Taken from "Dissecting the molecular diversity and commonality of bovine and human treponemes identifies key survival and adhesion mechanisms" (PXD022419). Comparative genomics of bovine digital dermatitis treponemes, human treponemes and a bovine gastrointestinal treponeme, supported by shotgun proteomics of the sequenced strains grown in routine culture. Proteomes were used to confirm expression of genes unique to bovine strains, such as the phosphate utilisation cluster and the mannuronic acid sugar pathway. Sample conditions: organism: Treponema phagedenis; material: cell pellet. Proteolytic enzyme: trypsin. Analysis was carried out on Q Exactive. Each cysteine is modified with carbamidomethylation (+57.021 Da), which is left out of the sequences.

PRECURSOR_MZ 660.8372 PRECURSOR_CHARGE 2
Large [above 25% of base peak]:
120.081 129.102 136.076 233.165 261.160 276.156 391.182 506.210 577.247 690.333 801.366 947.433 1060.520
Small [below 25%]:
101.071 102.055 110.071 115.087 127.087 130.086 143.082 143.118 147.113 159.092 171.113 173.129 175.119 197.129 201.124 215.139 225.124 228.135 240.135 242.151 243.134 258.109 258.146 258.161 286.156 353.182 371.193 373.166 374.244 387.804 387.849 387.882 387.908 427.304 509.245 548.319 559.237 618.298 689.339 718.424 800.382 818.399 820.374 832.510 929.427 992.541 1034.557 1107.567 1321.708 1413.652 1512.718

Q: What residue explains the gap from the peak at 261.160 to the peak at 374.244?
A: Between the peaks lies a gap of 113.084, matching leucine or isoleucine (L/I), for which the residue mass is 113.084.

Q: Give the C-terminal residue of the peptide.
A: Lysine [K].

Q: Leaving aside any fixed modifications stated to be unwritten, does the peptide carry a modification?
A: Yes, the peptide has deamidation on N8.

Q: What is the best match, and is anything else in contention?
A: LFLEQLAN[Deamidated]DEK
Estimated confidence: near certain, 99%
Not ruled out: n/a

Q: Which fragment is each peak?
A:
101.071: immonium Q
102.055: immonium E
120.081: immonium F
129.102: y1-H2O
130.086: y1-NH3
147.113: y1
215.139: internal LE-CO
225.124: internal LE-H2O
233.165: a2
242.151: internal QL
243.134: internal LE
258.109: internal EQ
258.146: y2-H2O
261.160: b2
276.156: y2
353.182: internal LEQ-H2O
371.193: internal LEQ
374.244: b3
391.182: y3
506.210: y4
559.237: y5-H2O
577.247: y5
690.333: y6
800.382: y7-H2O
801.366: y7-NH3
929.427: y8-H2O
947.433: y8
1060.520: y9

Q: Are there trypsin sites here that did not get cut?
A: Missed sites: 0.